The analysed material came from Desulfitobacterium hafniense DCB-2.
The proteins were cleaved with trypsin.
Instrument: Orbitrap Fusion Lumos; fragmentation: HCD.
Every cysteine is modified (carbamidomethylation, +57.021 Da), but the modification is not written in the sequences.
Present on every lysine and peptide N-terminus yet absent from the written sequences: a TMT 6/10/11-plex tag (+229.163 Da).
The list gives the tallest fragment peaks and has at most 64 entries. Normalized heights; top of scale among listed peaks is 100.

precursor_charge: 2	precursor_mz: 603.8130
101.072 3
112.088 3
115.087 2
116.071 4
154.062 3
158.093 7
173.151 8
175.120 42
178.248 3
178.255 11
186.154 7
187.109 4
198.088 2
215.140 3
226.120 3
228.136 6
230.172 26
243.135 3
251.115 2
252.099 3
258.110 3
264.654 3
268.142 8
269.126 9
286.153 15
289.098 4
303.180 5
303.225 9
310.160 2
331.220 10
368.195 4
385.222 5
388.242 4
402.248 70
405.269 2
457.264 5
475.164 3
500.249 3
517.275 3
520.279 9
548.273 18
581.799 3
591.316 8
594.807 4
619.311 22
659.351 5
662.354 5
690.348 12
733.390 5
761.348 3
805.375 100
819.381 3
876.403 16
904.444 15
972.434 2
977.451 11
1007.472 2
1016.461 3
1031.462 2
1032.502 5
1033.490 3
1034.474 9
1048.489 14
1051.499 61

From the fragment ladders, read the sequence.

The precursor sits at m/z 603.8130 with charge 2+, so the neutral mass is 1205.611 Da.

From the C-terminus, the y series, with water plus one proton (19.018) as its origin:
y1 175.120: +156.102 = R
y2 303.180: +128.060 = Q
y3 402.248: +99.068 = V
y4 517.275: +115.027 = D
y6 659.351: +142.076 = tentatively A + A
y7 819.381: +160.030 = C(+57.02)
y8 876.403: +57.022 = G
From the final y ion to the full peptide (MH+): 330.22 = T with the terminal +229.16

The b-ion series, read from the N-terminus, with a start of 1.007 (one proton):
b1 331.220: +330.213 = T with the terminal +229.16
b2 388.242: +57.022 = G
b3 548.273: +160.031 = C(+57.02)
b4 619.311: +71.038 = A
b5 690.348: +71.037 = A
b6 805.375: +115.027 = D
b7 904.444: +99.069 = V
b8 1032.502: +128.058 = Q
Gap from the last b ion to MH+ - H2O: 156.11 = R

TGCAADVQR matches; calculated mass 1205.603 Da.

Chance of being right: 0.99
Assignments:
101.072: imm Q
112.088: imm R-NH3
158.093: y1-NH3
175.120: y1
228.136: int(VQ)
230.172: intact tag
258.110: int(AAD)
286.153: y2-NH3
289.098: int(GCA)
303.180: y2
303.225: a1
331.220: b1
385.222: y3-NH3
388.242: b2
402.248: y3
500.249: y4-NH3
517.275: y4
520.279: a3
548.273: b3
591.316: a4
594.807: p-H2O^2
619.311: b4
659.351: y6
662.354: a5
690.348: b5
805.375: b6
819.381: y7
876.403: y8
904.444: b7
1032.502: b8